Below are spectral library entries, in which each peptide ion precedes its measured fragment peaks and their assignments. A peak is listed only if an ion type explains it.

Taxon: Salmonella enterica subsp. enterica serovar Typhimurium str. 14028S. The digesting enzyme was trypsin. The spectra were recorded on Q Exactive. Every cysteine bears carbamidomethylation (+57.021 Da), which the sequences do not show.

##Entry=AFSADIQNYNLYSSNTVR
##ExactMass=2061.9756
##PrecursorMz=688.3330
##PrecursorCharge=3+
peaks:
159.077  9 [internal-SA]; 183.114  5 [internal-TV-H2O]; 187.072  5 [internal-AD]
191.119  16 [a2]; 200.140  7 [internal-NL-CO]; 201.123  6 [internal-TV]
202.082  5 [internal-SN]; 219.113  9 [b2]; 228.134  6 [internal-NL]
274.103  9 [internal-SAD]; 274.187  5 [y2]; 278.114  5 [internal-NY]
357.177  5 [internal-DIQ]; 492.209  6 [b5]; 576.312  15 [y5]
600.294  7 [y10-NH3++]; 663.343  86 [y6]; 826.403  100 [y7]
847.409  8 [b8]; 939.488  17 [y8]; 1053.544  21 [y9]
//
Confidence in the match: near certain, 99%

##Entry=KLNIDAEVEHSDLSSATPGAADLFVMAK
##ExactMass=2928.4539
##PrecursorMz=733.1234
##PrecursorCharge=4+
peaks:
218.150  3 [y2]; 226.120  5 [internal-PGA]; 349.191  4 [y3]
412.183  3 [internal-PGAAD]; 584.341  2 [b5]; 595.325  7 [y5]
604.303  8 [b17+++]; 708.414  6 [y6]; 724.373  5 [y15-H2O++]
728.869  4 [p-NH3++++]; 823.434  11 [y7]; 894.474  13 [y8]
897.442  5 [b17-NH3++]; 965.515  8 [y9]; 1022.533  22 [y10]
1119.586  100 [y11]; 1351.657  27 [b12]; 1533.762  14 [b14-H2O]
1551.770  19 [b14]; 1620.790  28 [b15-H2O]; 1638.801  15 [b15]
1691.827  19 [b16-H2O]; 1709.825  19 [b16]; 1792.874  15 [b17-H2O]
1810.890  19 [b17]
//
Confidence in the match: near certain, 99%